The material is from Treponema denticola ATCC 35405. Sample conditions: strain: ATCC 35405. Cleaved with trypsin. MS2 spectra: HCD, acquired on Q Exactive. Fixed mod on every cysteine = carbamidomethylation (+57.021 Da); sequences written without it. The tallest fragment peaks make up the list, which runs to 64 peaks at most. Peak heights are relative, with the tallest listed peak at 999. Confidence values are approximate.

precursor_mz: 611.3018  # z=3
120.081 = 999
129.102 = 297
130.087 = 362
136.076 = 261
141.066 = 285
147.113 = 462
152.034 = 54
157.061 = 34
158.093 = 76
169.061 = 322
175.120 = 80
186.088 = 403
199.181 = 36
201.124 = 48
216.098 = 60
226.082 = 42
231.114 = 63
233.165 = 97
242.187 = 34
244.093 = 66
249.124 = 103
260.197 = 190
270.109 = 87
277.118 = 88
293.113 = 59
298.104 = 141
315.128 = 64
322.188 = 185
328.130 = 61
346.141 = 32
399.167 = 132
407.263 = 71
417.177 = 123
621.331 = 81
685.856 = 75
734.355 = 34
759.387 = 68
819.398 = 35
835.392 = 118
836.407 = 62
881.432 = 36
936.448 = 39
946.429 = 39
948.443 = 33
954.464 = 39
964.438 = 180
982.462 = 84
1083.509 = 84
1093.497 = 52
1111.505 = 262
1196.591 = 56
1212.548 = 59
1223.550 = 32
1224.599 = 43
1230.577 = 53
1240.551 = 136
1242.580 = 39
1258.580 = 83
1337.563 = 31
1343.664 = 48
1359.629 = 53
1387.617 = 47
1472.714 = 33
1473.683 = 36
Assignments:
147.113  y1 +K
260.197  y2 +I
407.263  y3 +F
621.331  y10++
685.856  y11++ +E
759.387  y12++ +F
186.088  b2 +AN
315.128  b3 +E
129.102  y1-H2O
130.087  y1-NH3
242.187  y2-H2O
169.061  b2-NH3
298.104  b3-NH3
158.093  a2
201.124  int. TV
216.098  int. NE-CO
226.082  int. NE-H2O
244.093  int. NE
249.124  int. EF-CO
277.118  int. EF
293.113  int. YE
120.081  F immonium
136.076  Y immonium
Candidates:
#1 ANEFETVRDAYEFIK | 99%
Elemental formula: C83H122N20O27
Theoretical neutral mass: 1830.8788 Da
Matched intensity: 58%
Cleavages seen: 7 of 14
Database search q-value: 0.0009
Protein's organism: Treponema denticola
Measured neutral mass: 1830.884 Da
Residues the ladder does not order: A1-N2, T6-E12